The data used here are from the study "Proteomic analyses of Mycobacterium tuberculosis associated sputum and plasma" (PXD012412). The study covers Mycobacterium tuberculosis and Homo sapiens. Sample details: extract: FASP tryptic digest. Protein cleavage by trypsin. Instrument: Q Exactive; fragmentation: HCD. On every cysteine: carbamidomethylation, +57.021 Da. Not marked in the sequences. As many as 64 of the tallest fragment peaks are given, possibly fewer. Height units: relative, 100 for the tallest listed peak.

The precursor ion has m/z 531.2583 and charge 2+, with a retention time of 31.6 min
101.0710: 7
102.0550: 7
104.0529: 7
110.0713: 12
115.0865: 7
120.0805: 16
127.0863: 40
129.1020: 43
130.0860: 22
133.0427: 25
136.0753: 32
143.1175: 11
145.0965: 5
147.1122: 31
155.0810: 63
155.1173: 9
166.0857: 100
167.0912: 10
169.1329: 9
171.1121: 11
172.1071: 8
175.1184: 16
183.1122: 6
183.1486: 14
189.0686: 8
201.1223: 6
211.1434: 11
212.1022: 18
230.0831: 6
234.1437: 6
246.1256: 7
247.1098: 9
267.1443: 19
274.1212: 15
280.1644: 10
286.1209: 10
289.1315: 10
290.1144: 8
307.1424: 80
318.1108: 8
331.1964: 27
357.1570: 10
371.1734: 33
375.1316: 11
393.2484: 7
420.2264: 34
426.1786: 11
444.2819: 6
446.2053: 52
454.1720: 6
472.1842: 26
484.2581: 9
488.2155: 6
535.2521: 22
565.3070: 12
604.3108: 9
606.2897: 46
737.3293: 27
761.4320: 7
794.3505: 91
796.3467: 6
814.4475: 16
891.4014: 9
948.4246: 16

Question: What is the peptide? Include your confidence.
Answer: LGPGMADICK
Confidence in the match: confident

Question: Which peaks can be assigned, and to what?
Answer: 147.1122 y1 | 307.1424 y2 | 420.2264 y3 | 535.2521 y4 | 606.2897 y5 | 737.3293 y6 | 794.3505 y7 | 891.4014 y8 | 446.2053 y8^2+ | 948.4246 y9 | 171.1121 b2 | 129.1020 y1-H2O | 130.0860 y1-NH3 | 289.1315 y2-H2O | 290.1144 y2-NH3 | 143.1175 a2 | 212.1022 internal-GPG | 286.1209 internal-PGM | 318.1108 internal-MAD | 357.1570 internal-PGMA | 375.1316 internal-GMAD | 472.1842 internal-PGMAD | 104.0529 immonium M | 133.0427 immonium C(cam)
Likely also present: VM(ox)PICLPSK [z=2] - 234.1437 y2 | 247.1098 b2 | 331.1964 y3 | 444.2819 y4 | 604.3108 y5 | 814.4475 y7